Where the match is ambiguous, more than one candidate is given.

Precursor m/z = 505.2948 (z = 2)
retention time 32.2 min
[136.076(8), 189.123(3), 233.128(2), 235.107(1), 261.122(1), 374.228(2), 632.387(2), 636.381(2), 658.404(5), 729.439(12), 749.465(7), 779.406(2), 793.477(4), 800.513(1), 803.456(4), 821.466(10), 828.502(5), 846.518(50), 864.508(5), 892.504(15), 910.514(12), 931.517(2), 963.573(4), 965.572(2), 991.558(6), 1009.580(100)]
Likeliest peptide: YPLRKYAV (prob. 0.99)
Monoisotopic mass: 1008.5757 Da
Precursor error: -0.6 ppm
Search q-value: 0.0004
Protein: Large ribosomal subunit protein uL29 (RPL35, P42766)
Location: 114-121
Observed mass: 1008.575 Da
Annotation: prec = 1009.580 | y7 = 846.518 | b7 = 892.504 | internal-PLRKYA = 729.439 | b6 = 821.466 | imm(Y) = 136.076 | y6 = 749.465 | a7 = 864.508 | b5 = 658.404 | b6-H2O = 803.456 | y2 = 189.123 | a2 = 233.128 | y5 = 636.381 | b2 = 261.122 | internal-YA = 235.107

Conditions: Sample origin: Homo sapiens. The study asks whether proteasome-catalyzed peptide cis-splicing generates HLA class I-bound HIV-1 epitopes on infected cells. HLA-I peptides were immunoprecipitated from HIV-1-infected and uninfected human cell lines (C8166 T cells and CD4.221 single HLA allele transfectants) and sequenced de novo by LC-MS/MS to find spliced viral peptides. Recorded for this sample: strain: C8166; material: T cell line cells; treatment: HIV-1 IIIB infection; extract: HLA class I-bound peptides (W6/32 immunoprecipitation). No protease step here; the peptides were measured undigested. Tandem mass spectra were obtained on Orbitrap Fusion Lumos.